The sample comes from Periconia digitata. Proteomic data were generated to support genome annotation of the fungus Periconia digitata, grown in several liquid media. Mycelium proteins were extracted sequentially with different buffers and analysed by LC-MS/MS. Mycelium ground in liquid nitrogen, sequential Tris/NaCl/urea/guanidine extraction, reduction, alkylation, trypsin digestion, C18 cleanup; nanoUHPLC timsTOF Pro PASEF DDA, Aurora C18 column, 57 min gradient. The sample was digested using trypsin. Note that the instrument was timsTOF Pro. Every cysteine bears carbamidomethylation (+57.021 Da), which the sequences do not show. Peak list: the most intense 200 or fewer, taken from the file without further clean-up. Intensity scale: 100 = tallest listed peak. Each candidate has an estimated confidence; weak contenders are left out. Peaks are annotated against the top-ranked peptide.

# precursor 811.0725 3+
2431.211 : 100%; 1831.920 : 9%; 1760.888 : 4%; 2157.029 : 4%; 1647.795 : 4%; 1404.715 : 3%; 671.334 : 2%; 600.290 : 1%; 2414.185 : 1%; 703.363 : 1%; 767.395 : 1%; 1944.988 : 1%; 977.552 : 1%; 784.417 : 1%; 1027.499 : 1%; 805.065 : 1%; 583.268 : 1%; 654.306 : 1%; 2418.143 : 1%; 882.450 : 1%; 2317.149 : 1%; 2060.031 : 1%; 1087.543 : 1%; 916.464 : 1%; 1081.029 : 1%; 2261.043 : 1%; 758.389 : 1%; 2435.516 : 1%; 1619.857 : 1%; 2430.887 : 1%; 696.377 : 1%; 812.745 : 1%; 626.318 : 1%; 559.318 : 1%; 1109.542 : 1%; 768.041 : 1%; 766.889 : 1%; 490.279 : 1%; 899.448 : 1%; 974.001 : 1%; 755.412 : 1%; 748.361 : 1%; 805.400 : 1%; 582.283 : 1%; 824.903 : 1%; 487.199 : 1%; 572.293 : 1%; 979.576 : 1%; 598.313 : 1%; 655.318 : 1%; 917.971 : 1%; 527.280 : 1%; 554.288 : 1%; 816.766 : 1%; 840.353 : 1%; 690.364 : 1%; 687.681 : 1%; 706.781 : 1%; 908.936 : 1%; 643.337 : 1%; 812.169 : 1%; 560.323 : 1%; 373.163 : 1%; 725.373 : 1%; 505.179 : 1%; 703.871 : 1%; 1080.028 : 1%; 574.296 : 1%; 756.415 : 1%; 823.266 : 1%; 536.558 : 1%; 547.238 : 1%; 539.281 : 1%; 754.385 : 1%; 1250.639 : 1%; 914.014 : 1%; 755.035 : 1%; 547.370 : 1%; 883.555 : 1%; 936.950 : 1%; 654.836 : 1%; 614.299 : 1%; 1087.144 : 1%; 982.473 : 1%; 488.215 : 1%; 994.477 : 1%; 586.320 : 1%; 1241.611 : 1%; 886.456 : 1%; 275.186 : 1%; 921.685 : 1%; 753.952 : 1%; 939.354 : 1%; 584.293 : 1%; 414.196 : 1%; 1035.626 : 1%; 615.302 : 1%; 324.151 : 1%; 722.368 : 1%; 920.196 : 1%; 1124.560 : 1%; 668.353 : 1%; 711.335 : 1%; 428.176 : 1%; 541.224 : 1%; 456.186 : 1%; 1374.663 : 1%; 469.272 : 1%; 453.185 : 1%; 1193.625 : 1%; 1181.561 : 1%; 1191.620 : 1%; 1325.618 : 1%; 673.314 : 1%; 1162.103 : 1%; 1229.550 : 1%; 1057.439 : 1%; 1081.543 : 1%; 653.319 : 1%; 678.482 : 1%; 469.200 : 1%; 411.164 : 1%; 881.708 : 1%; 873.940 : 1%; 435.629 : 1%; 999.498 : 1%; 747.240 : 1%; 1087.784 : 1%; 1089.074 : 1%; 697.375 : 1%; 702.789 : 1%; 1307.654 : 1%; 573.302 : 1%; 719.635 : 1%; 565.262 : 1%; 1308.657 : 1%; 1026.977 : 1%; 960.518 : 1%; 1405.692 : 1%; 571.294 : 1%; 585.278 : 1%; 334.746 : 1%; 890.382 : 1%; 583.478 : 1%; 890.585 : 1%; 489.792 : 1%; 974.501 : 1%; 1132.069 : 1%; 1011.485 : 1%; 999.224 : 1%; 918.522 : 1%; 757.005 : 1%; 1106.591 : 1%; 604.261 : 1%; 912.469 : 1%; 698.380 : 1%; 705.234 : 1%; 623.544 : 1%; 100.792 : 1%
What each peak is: 559.318 = y5 | 696.377 = y6 | 977.552 = y9 | 1106.591 = y10 | 1193.625 = y11 | 1250.639 = y12 | 1307.654 = y13 | 1404.715 = y14 | 766.889 = y15^2 | 1647.795 = y16 | 1760.888 = y17 | 1831.920 = y18 | 916.464 = y18^2 | 1944.988 = y19 | 1087.543 = y21^2 | 373.163 = b4 | 600.290 = b6 | 671.334 = b7 | 784.417 = b8 | 899.448 = b9 | 1027.499 = b10 | 1124.560 = b11 | 1181.561 = b12 | 1325.618 = b14 | 936.950 = b19^2 | 960.518 = y9-NH3 | 758.389 = y15-NH3^2 | 2157.029 = y21-NH3 | 469.200 = b5-H2O | 582.283 = b6-H2O | 583.268 = b6-NH3 | 653.319 = b7-H2O | 654.306 = b7-NH3 | 767.395 = b8-NH3 | 643.337 = a7 | 805.065 = p-H2O^3 | 2431.211 = p | 414.196 = int(DNLA) | 428.176 = int(PGGSE) | 560.323 = y5 isotope | 697.375 = y6 isotope | 698.380 = y6 2nd isotope | 805.400 = p-H2O^3 isotope | 1308.657 = y13 isotope
Likeliest peptide: LGSDNLALDQPGGSEPIAHGIDVR, probable
Modified residues: none
Chemical formula: C103H167N31O37
Calculated mass: 2430.2139 Da
Precursor error: -7.5 ppm
Matched intensity: 87%
Backbone bonds with an ion: 15 of 23
Source protein: NADH-ubiquinone oxidoreductase 78 kDa subunit, mitochondrial (PDIGIT_LOCUS3980, A0A9W4XGM6)
Taxon: Periconia digitata